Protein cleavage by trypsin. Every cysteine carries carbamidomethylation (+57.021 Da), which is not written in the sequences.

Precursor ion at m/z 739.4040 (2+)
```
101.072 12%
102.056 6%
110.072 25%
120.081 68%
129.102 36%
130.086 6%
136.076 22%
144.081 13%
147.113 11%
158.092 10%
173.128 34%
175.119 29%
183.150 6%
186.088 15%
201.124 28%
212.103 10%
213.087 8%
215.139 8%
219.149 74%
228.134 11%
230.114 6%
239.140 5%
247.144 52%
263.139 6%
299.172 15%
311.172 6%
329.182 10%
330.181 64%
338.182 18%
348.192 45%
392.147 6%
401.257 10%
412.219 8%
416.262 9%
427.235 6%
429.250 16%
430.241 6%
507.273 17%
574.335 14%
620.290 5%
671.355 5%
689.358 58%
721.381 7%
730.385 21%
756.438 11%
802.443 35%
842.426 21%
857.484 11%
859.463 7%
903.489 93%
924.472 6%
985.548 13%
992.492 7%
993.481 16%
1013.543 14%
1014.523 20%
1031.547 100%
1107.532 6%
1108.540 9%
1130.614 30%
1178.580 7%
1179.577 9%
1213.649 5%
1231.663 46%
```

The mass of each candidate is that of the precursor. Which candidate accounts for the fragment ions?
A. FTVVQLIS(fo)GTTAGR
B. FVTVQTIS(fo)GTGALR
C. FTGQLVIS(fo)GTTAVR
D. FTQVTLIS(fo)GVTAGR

FVTVQTIS(fo)GTGALR, option B.

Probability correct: 0.90
What each peak is: {"175.12": "y1", "416.26": "y4", "574.34": "y6", "689.36": "y7", "802.44": "y8", "903.49": "y9", "1031.55": "y10", "1130.61": "y11", "1231.66": "y12", "247.14": "b2", "348.19": "b3", "158.09": "y1-NH3", "1013.54": "y10-H2O", "1014.52": "y10-NH3", "507.27": "y10-H2O^2", "1213.65": "y12-H2O", "330.18": "b3-H2O", "429.25": "b4-H2O", "219.15": "a2", "173.13": "VT-CO internal", "201.12": "VT internal", "212.10": "QT-H2O internal", "215.14": "TI internal", "228.13": "VQ internal", "230.11": "QT internal", "311.17": "TVQ-H2O internal", "329.18": "TVQ internal", "101.07": "immonium Q", "120.08": "immonium F"}